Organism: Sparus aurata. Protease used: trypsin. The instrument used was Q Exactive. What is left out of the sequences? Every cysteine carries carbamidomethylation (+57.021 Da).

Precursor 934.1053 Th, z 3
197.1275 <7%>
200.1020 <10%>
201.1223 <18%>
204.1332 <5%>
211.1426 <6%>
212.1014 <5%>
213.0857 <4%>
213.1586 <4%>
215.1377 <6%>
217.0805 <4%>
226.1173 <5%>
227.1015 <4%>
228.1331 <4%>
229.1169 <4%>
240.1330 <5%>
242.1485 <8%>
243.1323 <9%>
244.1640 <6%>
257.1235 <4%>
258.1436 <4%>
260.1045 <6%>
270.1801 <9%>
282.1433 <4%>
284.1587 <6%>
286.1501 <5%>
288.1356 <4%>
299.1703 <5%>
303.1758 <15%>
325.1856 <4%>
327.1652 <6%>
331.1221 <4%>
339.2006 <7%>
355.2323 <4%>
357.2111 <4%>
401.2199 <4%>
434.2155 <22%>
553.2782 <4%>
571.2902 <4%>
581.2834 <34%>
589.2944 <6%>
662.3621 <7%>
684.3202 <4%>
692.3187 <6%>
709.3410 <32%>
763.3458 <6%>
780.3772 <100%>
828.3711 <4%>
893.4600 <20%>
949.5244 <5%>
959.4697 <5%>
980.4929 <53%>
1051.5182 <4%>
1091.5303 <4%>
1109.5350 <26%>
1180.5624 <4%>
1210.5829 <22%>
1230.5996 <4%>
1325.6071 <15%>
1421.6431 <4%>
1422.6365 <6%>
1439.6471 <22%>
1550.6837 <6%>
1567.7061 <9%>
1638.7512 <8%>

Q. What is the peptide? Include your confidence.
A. GVLSTMMGSLGQAQNDTESIAQFMQR (prob. 99%)

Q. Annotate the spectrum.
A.
303.1758 → y2
434.2155 → y3
581.2834 → y4
709.3410 → y5
780.3772 → y6
893.4600 → y7
980.4929 → y8
1109.5350 → y9
1210.5829 → y10
1325.6071 → y11
1439.6471 → y12
1567.7061 → y13
1638.7512 → y14
270.1801 → b3
357.2111 → b4
589.2944 → b6
286.1501 → y2-NH3
692.3187 → y5-NH3
763.3458 → y6-NH3
1091.5303 → y9-H2O
1421.6431 → y12-H2O
1550.6837 → y13-NH3
339.2006 → b4-H2O
571.2902 → b6-H2O
959.4697 → b10-H2O
200.1020 → int QA
201.1223 → int LS
213.1586 → int VL
217.0805 → int DT
240.1330 → int GSL-H2O
257.1235 → int GQA
258.1436 → int GSL
260.1045 → int MQ
299.1703 → int LGQ
331.1221 → int NDT
1422.6365 → y12-H2O M+1

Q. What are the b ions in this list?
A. b3, b4 and b6.

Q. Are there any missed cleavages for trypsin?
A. Count: 0.

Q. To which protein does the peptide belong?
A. BCL2-associated athanogene 6 (BAG6, A0A671W2E7), residues 777 to 802.